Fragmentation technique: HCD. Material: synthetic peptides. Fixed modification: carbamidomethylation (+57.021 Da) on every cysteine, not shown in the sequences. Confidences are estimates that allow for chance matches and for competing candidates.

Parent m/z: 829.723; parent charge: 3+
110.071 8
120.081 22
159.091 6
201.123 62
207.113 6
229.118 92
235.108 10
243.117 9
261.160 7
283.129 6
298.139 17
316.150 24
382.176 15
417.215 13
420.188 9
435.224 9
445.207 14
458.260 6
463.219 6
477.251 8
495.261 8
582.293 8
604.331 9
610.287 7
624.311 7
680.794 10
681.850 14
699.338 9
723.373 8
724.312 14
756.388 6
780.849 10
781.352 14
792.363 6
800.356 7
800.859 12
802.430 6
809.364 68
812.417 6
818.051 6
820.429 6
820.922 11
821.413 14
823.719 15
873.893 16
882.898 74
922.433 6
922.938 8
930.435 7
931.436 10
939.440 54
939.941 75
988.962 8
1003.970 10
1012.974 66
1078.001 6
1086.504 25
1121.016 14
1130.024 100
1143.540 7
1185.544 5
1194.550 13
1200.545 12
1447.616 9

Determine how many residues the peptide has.
Residue count: 20.

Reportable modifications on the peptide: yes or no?
The answer is no.

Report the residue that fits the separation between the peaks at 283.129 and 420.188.
That is a gap of 137.059, so it matches histidine (H) (residue mass 137.059).

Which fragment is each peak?
m/z 283.13: y2 +TY
m/z 420.19: y3 +H
m/z 1200.55: y9
m/z 680.79: y10++ +C
m/z 1447.62: y11 +S
m/z 724.31: y11++
m/z 780.85: y12++ +I
m/z 809.36: y13++ +G
m/z 882.90: y14++ +F
m/z 939.44: y15++ +L
m/z 1012.97: y16++ +F
m/z 1086.50: y17++ +F
m/z 1130.02: y18++ +S
m/z 1194.55: y19++ +E
m/z 229.12: b2 +VE
m/z 316.15: b3 +S
m/z 463.22: b4 +F
m/z 610.29: b5 +F
m/z 723.37: b6 +L
m/z 800.36: y13-H2O++
m/z 873.89: y14-H2O++
m/z 930.44: y15-H2O++
m/z 1003.97: y16-H2O++
m/z 1078.00: y17-NH3++
m/z 1121.02: y18-H2O++
m/z 1185.54: y19-H2O++
m/z 298.14: b3-H2O
m/z 445.21: b4-H2O
m/z 201.12: a2
m/z 435.22: a4
m/z 582.29: a5
m/z 823.72: precursor-H2O+++
m/z 207.11: int SF-CO
m/z 235.11: int SF
m/z 261.16: int FL
m/z 382.18: int SFF
m/z 495.26: int SFFL
m/z 110.07: imm(H)
m/z 120.08: imm(F)
m/z 781.35: y12++ isotope
m/z 800.86: y13-H2O++ isotope
m/z 939.94: y15++ isotope

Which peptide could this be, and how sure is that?
VESFFLFGISCPKMFNYHTY
Reliability: very high
Lower-ranked matches: n/a

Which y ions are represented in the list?
y2, y3, y9, y10, y11, y12, y13, y14, y15, y16, y17, y18 and y19.